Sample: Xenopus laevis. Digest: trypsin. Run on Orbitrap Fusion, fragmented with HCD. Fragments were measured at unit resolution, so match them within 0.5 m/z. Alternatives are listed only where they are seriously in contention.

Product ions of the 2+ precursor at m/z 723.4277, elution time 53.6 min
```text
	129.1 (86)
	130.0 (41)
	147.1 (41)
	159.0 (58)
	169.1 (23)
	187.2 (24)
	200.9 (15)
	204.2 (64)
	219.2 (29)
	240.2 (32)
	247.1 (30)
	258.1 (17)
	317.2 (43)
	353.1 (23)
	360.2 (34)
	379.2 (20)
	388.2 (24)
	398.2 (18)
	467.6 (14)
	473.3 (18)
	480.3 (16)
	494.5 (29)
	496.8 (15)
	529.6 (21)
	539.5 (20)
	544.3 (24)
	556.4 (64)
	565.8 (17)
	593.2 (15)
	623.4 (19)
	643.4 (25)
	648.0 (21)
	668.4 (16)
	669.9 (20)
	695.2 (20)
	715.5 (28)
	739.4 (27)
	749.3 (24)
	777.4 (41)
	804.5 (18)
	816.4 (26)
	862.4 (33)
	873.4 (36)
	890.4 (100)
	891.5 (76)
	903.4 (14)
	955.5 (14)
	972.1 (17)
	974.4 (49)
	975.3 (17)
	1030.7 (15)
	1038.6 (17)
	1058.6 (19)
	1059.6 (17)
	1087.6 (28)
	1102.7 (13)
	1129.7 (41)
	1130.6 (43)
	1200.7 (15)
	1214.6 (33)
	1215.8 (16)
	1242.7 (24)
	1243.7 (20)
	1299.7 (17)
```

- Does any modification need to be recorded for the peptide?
  No, none.

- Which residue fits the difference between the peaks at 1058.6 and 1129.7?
  A difference of 71.1 is observed; it matches alanine (A), residue mass 71.0.

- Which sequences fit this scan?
  RYSALSVIPAALGK
P(correct): 0.99
Not ruled out: none

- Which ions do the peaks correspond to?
  890.4 [b8] | 129.1 [a1] | 204.2 [y2] | 556.4 [y6] | 317.2 [y3] | 777.4 [b7] | 147.1 [y1] | 1129.7 [b11] | 494.5 [b9++] | 388.2 [y4] | 187.2 [y2-NH3] | 1242.7 [b12] | 379.2 [a3] | 1243.7 [b12 13C] | 1058.6 [b10] | 1299.7 [b13]

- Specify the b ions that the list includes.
  b7, b8, b9, b10, b11, b12 and b13.

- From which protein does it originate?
  Prostamide/prostaglandin F synthase (prxl2b, Q6AZG8), residues 107 to 120.